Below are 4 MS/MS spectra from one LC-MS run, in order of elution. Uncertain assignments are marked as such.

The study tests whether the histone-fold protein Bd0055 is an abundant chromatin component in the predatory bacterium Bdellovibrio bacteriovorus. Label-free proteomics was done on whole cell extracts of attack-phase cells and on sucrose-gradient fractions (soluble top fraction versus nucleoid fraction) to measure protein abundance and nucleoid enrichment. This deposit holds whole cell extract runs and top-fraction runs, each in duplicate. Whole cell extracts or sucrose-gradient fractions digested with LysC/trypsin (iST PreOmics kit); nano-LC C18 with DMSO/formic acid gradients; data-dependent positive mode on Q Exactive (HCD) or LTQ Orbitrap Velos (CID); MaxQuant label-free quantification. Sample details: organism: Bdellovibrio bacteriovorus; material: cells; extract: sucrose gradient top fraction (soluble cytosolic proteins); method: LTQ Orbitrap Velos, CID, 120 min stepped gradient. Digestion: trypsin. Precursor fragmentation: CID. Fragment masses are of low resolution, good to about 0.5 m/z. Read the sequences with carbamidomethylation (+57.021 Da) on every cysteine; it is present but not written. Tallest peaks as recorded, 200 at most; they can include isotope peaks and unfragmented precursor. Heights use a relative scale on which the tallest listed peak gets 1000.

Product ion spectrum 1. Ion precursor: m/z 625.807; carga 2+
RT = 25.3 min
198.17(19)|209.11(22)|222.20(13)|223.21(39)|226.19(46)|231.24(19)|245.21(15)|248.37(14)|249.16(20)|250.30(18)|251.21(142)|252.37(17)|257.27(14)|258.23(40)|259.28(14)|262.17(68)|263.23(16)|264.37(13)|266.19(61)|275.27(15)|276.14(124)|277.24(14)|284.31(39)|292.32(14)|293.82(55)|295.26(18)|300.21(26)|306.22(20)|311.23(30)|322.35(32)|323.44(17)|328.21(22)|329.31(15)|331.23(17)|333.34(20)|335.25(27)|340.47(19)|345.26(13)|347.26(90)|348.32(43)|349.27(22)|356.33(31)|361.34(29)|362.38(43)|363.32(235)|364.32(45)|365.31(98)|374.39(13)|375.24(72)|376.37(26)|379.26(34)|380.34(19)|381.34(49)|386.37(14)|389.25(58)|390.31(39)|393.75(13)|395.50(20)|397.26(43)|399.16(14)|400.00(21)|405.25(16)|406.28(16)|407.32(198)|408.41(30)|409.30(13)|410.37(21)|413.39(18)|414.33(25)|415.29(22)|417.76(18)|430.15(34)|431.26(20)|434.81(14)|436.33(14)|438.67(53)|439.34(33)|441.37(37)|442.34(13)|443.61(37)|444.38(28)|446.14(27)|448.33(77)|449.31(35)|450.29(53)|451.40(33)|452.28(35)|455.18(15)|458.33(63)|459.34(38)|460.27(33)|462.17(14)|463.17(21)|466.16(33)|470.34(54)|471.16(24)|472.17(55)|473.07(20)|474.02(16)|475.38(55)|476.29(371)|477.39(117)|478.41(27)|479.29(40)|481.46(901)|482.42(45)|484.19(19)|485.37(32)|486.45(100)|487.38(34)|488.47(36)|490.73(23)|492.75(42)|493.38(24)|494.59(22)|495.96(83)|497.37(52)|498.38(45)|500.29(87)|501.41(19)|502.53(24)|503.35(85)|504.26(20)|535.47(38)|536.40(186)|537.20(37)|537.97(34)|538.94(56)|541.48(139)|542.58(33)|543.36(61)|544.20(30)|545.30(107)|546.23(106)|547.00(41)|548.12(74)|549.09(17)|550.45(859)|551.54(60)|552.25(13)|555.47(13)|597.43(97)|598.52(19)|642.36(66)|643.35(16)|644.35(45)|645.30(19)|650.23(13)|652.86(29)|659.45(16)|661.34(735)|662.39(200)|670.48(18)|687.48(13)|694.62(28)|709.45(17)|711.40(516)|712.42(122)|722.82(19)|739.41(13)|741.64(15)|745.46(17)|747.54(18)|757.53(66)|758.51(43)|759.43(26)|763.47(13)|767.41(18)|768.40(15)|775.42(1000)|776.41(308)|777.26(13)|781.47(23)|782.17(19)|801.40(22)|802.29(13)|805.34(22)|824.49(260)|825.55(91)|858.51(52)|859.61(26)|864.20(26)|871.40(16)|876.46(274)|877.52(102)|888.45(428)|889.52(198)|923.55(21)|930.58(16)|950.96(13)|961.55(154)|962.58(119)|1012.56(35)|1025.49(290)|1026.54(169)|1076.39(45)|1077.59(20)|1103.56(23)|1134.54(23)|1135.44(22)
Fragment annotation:
- 450.29: y3 +QM(+15.99)R
- 661.34: y5 +PN
- 775.42: y6 +N
- 888.45: y7 +I
- 1025.49: y8 +H
- 226.19: b2 +PQ
- 363.32: b3 +H
- 476.29: b4 +I
- 801.40: b7 +NPN
- 644.35: y5-NH3
- 209.11: b2-NH3
- 458.33: b4-H2O
- 335.25: a3
- 448.33: a4
- 364.32: b3 isotope
- 477.39: b4 isotope
- 645.30: y5-NH3 isotope
- 662.39: y5 isotope
- 776.41: y6 isotope
- 802.29: b7 isotope
- 889.52: y7 isotope
- 1026.54: y8 isotope
Ranked matches: {"PQHINPNQM(+15.99)R": "strong, 85%"}
Theoretical neutral mass: 1249.5986 Da
Stretches of unproven order: P1-Q2, P6-N7, Q8-R10

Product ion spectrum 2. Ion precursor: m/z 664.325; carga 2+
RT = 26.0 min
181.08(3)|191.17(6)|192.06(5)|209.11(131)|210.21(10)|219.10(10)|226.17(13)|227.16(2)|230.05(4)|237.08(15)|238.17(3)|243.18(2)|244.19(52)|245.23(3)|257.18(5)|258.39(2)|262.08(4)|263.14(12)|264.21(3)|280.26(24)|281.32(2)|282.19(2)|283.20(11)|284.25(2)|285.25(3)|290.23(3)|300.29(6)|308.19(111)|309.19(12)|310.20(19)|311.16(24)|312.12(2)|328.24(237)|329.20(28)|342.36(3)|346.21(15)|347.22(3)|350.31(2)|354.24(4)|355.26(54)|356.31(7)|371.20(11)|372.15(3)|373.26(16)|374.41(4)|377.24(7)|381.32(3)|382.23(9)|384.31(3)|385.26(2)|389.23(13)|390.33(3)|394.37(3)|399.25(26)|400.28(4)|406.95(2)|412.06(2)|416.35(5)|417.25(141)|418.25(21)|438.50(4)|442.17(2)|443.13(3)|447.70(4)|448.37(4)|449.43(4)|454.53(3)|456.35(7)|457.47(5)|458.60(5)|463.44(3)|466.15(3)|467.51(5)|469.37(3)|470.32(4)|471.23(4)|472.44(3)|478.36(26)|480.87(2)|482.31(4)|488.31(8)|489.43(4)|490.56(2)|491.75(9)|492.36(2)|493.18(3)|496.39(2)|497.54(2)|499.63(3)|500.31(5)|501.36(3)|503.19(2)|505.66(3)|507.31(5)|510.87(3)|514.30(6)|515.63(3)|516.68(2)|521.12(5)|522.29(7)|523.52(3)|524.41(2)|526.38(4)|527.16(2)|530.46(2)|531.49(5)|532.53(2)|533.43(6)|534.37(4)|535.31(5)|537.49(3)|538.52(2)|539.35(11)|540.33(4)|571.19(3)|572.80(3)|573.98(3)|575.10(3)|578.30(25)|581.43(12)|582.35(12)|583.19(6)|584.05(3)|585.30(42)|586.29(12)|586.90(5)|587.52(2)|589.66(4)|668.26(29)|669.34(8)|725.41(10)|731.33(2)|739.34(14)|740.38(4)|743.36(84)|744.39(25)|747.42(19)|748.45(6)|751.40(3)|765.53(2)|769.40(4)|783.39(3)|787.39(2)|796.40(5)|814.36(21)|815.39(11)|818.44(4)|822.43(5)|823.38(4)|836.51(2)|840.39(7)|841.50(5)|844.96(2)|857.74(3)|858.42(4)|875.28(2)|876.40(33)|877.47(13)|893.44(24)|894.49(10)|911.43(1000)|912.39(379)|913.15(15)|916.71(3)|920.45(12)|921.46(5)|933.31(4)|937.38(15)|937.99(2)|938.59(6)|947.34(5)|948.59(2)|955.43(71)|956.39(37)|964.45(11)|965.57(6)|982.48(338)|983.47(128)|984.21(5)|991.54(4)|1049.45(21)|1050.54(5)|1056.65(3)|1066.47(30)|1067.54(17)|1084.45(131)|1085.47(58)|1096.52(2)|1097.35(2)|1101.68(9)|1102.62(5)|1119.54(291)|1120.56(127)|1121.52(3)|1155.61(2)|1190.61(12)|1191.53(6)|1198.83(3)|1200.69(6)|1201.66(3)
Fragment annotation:
- 244.19: y2 +PK
- 743.36: y7
- 814.36: y8 +A
- 911.43: y9 +P
- 982.48: y10 +A
- 1119.54: y11 +H
- 209.11: b2 +HA
- 417.25: b4 +HA
- 585.30: b6 +PA
- 955.43: b10
- 478.36: b10^2+
- 1084.45: b11 +E
- 355.26: y3-H2O
- 893.44: y9-H2O
- 328.24: b3-H2O
- 399.25: b4-H2O
- 1066.47: b11-H2O
- 356.31: y3-H2O isotope
- 400.28: b4-H2O isotope
- 418.25: b4 isotope
- 586.29: b6 isotope
- 744.39: y7 isotope
- 815.39: y8 isotope
- 894.49: y9-H2O isotope
- 912.39: y9 isotope
- 956.39: b10 isotope
- 983.47: y10 isotope
- 1067.54: b11-H2O isotope
- 1085.47: b11 isotope
- 1120.56: y11 isotope
Ranked matches: {"HAHAPAPSADEPK": "very strong, 99%"}
Theoretical neutral mass: 1326.6317 Da
From protein: histidine kinase (cheA, Q6MHS1)
Stretches of unproven order: H1-A2, P7-D10, P12-K13

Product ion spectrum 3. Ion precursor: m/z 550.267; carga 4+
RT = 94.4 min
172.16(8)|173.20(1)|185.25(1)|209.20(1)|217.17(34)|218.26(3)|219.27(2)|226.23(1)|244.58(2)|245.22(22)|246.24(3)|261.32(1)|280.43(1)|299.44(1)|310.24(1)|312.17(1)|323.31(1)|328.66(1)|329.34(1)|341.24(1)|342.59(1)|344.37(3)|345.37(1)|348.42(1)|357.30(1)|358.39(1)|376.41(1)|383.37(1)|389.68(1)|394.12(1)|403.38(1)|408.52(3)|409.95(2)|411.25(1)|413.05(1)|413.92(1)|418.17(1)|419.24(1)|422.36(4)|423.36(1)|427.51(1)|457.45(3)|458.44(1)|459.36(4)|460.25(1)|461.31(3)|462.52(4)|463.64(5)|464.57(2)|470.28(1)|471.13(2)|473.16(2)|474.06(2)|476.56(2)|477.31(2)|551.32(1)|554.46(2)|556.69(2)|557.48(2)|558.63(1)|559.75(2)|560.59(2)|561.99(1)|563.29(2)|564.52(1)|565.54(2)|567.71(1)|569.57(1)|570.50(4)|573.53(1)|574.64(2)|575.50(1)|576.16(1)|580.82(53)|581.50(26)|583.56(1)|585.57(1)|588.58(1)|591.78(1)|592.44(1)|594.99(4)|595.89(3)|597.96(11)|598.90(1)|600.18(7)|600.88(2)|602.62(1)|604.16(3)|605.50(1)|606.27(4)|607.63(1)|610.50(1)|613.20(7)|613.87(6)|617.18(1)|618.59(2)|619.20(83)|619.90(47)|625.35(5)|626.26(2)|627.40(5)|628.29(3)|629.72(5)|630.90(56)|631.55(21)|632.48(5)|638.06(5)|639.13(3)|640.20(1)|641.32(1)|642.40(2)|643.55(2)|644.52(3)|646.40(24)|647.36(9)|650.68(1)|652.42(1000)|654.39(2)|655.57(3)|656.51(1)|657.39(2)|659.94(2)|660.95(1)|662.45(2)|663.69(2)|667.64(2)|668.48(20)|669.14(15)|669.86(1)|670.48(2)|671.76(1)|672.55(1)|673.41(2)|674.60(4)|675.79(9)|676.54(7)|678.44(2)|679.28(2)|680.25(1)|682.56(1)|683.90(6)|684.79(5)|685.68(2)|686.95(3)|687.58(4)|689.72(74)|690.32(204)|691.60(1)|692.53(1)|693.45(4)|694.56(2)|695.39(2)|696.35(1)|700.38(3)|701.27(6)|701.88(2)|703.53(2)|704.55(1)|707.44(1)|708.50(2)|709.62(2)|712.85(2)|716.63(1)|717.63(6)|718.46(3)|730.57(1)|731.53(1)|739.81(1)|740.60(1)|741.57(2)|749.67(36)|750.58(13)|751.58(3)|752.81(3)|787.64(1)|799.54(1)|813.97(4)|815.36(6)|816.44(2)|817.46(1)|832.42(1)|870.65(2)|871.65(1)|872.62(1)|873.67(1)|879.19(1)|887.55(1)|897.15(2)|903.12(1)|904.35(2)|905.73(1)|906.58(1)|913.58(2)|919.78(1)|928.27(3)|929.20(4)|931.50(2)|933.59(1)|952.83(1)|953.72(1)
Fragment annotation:
- 749.67: y12^2+
- 619.20: y15^3+ +DNK
- 652.42: y16^3+ +V
- 689.72: y17^3+ +L
- 245.22: b2 +ML
- 217.17: a2
Ranked matches: {"MLVDNKPFTEAHFNLM(+15.99)M(+15.99)K": "weak, 60%", "M(+15.99)LVDNKPFTEAHFNLM(+15.99)MK": "very weak, 15%", "M(+15.99)LVDNKPFTEAHFNLMM(+15.99)K": "very weak, 15%"}
The site of the modification is ambiguous.
From protein: Uncharacterized protein (B9G79_15205, A0A1Z3NBF5)

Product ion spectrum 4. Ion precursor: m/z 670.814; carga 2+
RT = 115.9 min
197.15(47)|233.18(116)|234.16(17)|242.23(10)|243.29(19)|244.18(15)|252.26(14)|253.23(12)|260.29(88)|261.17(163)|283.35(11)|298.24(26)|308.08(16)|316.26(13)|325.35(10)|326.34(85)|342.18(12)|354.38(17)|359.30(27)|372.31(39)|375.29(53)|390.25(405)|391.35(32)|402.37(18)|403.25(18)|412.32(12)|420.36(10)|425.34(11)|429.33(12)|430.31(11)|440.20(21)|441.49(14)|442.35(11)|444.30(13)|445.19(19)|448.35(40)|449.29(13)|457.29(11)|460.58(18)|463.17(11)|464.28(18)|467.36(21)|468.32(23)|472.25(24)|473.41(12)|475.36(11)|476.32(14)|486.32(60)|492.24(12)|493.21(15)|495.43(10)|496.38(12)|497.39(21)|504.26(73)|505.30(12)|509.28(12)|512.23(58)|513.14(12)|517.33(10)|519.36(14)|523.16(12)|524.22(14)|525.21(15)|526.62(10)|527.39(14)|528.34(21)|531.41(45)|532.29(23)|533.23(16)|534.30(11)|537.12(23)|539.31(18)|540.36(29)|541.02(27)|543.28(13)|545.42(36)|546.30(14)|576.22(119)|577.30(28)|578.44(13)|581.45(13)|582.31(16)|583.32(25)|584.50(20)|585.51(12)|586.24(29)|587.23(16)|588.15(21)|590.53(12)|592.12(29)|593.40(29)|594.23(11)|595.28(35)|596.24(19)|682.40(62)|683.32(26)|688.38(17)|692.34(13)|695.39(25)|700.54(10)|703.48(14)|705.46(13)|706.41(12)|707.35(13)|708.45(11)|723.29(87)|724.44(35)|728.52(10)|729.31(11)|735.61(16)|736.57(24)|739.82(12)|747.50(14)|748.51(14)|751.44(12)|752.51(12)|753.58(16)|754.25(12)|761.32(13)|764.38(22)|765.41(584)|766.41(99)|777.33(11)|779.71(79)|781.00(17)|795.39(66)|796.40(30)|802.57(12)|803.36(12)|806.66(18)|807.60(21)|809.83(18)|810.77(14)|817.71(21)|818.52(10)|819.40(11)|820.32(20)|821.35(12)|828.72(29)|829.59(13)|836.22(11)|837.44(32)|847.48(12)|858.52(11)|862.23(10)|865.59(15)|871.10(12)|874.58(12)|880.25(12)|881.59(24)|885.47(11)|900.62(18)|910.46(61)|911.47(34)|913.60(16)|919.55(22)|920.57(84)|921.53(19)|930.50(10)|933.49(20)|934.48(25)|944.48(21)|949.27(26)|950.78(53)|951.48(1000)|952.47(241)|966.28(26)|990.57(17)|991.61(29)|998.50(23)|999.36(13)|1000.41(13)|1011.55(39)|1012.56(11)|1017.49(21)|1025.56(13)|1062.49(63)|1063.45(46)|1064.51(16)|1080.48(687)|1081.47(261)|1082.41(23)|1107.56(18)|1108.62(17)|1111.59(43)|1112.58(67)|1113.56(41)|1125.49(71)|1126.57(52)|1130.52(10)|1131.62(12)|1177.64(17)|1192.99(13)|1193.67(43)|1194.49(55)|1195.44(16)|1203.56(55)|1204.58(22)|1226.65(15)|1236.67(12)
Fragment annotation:
- 260.29: y2 +LK
- 375.29: y3 +D
- 504.26: y4 +E
- 765.41: y6 +FN
- 951.48: y7 +W
- 1080.48: y8 +E
- 1193.67: y9 +L
- 261.17: b2 +M(+15.99)L
- 390.25: b3 +E
- 576.22: b4 +W
- 723.29: b5 +F
- 837.44: b6 +N
- 1081.47: b8 +ED
- 1194.49: b9 +L
- 486.32: y4-H2O
- 933.49: y7-H2O
- 934.48: y7-NH3
- 1062.49: y8-H2O
- 820.32: b6-NH3
- 233.18: a2
- 695.39: a5
- 391.35: b3 isotope
- 505.30: y4 isotope
- 577.30: b4 isotope
- 724.44: b5 isotope
- 766.41: y6 isotope
- 821.35: b6-NH3 isotope
- 952.47: y7 isotope
- 1082.41: b8 isotope
- 1195.44: b9 isotope
Ranked matches: {"M(+15.99)LEWFNEDLK": "very strong, 99%"}
Theoretical neutral mass: 1339.6118 Da
From protein: Methionine--tRNA ligase (metG, Q6MMA3)
Stretches of unproven order: none